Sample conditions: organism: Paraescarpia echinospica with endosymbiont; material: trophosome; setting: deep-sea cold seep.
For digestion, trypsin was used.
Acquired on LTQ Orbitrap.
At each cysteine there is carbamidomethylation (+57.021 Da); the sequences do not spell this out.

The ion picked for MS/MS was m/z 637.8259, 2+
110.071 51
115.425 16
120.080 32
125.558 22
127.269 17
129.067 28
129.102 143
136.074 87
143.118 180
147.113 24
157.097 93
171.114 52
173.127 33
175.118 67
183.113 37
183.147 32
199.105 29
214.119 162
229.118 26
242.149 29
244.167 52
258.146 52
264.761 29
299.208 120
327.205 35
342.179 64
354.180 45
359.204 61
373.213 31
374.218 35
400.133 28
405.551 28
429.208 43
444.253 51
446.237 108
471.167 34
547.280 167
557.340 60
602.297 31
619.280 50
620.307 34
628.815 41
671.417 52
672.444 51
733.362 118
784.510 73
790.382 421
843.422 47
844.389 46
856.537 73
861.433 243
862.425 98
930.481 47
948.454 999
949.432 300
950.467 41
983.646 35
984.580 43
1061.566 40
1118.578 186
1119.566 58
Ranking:
1) GVGISAGWTSPSR (prob. 99%)
PTMs: none | Molecular formula: C55H87N17O18 | Mass error: -3.3 ppm | Share of listed intensity explained: 65% | Bond coverage: 10 of 12 | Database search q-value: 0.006 | Specificity: one end was not made by the enzyme
Labelled peaks: 175.118 [y1], 359.204 [y3], 446.237 [y4], 547.280 [y5], 733.362 [y6], 790.382 [y7], 861.433 [y8], 948.454 [y9], 1118.578 [y11], 157.097 [b2], 214.119 [b3], 327.205 [b4], 342.179 [y3-NH3], 429.208 [y4-NH3], 843.422 [y8-H2O], 844.389 [y8-NH3], 129.102 [a2], 299.208 [a4], 628.815 [parent-H2O++], 129.067 [internal AG], 143.118 [internal GI-CO], 171.114 [internal GI], 258.146 [internal GIS]